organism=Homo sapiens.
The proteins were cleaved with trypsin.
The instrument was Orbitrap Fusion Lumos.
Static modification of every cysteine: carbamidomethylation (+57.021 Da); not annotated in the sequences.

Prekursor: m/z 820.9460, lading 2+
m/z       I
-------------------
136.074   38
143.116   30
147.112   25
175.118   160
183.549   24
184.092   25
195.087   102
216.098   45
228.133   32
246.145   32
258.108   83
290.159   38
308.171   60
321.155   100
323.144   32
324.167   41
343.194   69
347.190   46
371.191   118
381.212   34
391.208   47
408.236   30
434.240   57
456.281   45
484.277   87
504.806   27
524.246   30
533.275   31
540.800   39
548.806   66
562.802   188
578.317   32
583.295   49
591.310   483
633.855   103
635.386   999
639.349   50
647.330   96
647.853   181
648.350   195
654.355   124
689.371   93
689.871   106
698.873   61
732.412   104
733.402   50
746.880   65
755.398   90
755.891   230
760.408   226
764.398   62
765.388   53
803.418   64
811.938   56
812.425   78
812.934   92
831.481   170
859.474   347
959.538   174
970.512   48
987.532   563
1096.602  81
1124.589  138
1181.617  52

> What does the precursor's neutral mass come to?
That works out to 1639.877 Da: (m/z − 1.00728) × 2.

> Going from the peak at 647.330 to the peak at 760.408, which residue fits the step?
A gap of 113.078 fits leucine or isoleucine (L/I), residue mass 113.084.

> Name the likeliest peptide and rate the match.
{"RAAAYNLVQHGITNL": "99%"}

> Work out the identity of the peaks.
136.074 (Y immonium), 195.087 (HG internal), 216.098 (TN internal), 228.133 (y2-H2O), 246.145 (y2), 308.171 (HGI internal), 323.144 (QHG internal), 347.190 (y3), 533.275 (b5), 562.802 (b10^2), 591.310 (b11^2), 639.349 (b12-NH3^2), 647.330 (b6), 647.853 (b12^2), 648.350 (b12^2 isotope), 654.355 (y6), 689.371 (b13-H2O^2), 689.871 (b13-NH3^2), 698.873 (y13-NH3^2), 732.412 (a7), 746.880 (b14-NH3^2), 755.398 (b14^2), 760.408 (b7), 764.398 (y7-H2O), 765.388 (y7-NH3), 811.938 (prec-H2O^2), 812.425 (prec-NH3^2), 831.481 (a8), 859.474 (b8), 959.538 (a9), 970.512 (b9-NH3), 987.532 (b9), 1096.602 (a10), 1124.589 (b10), 1181.617 (b11)

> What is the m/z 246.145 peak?
The ion at m/z 246.145 is y2, corresponding to the last 2 residues (NL), charge 1+.

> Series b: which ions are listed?
b5, b6, b7, b8, b9, b10, b11, b12 and b14.